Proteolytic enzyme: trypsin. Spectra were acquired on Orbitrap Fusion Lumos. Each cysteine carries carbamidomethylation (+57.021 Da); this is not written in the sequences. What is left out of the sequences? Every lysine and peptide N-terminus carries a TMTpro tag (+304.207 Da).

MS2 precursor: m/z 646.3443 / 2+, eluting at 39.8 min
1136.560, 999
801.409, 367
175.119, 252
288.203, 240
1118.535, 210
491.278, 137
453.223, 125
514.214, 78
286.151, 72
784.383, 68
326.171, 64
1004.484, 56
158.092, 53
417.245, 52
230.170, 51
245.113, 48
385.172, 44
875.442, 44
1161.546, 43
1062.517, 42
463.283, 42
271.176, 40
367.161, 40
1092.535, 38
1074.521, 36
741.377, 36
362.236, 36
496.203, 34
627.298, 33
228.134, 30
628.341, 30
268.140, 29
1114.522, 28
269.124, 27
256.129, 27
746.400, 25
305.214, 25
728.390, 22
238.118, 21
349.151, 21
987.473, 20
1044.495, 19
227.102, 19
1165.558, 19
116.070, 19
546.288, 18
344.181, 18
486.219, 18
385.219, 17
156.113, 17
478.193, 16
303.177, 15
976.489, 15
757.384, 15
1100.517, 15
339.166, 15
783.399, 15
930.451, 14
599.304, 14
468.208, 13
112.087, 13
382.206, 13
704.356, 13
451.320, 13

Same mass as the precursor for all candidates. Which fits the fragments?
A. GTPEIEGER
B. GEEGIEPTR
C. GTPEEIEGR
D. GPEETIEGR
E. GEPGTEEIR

Option E, GEPGTEEIR.

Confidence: firm, 99%
Fragment assignments:
801.41,y7
175.12,y1
288.20,y2
491.28,b2
514.21,internal PGTEE
784.38,y7-NH3
1004.48,b7
158.09,y1-NH3
417.25,y3
385.17,internal EPGT
875.44,b6
463.28,a2
271.18,y2-NH3
362.24,b1
627.30,internal PGTEEI
256.13,internal PGT
746.40,b5
305.21,whole tag
728.39,b5-H2O
238.12,internal PGT-H2O
546.29,y4
976.49,a7
783.40,y7-H2O
930.45,y8
112.09,R-NH3 immonium
704.36,y6